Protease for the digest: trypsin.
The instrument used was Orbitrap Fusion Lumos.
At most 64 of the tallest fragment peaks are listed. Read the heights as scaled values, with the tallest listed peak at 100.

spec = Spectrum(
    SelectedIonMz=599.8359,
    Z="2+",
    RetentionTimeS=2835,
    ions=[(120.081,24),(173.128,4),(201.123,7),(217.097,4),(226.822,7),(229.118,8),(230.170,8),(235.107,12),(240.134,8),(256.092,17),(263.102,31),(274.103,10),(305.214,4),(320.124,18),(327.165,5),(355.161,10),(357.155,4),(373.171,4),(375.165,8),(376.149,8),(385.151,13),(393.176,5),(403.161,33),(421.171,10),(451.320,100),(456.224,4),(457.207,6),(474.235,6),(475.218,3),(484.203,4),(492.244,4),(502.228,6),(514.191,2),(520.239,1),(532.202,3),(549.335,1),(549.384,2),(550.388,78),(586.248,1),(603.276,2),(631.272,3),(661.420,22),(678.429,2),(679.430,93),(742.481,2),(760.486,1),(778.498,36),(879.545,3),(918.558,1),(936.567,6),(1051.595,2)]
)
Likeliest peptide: FDGTVEVK[+304.2071]
Est. probability: 99%
PTMs: a TMTpro tag on K8
Elemental formula: C48[13C]7H88N10[15N]2O17
Mass error: +0.5 ppm
Cleavages seen: 7 of 7
Neutral mass: 1197.657 Da
Residues whose order the peaks leave open: none
Marked peaks:
120.081  Imm-F
173.128  internal-TV-CO
201.123  internal-TV
229.118  internal-VE
235.107  a2
256.092  internal-DGT-H2O
263.102  b2
274.103  internal-DGT
305.214  tag ion
320.124  b3
373.171  internal-DGTV
393.176  a4
403.161  b4-H2O
421.171  b4
451.320  y1
492.244  a5
502.228  b5-H2O
520.239  b5
550.388  y2
631.272  b6-H2O
661.420  y3-H2O
679.430  y3
760.486  y4-H2O
778.498  y4
879.545  y5
918.558  y6-H2O
936.567  y6
1051.595  y7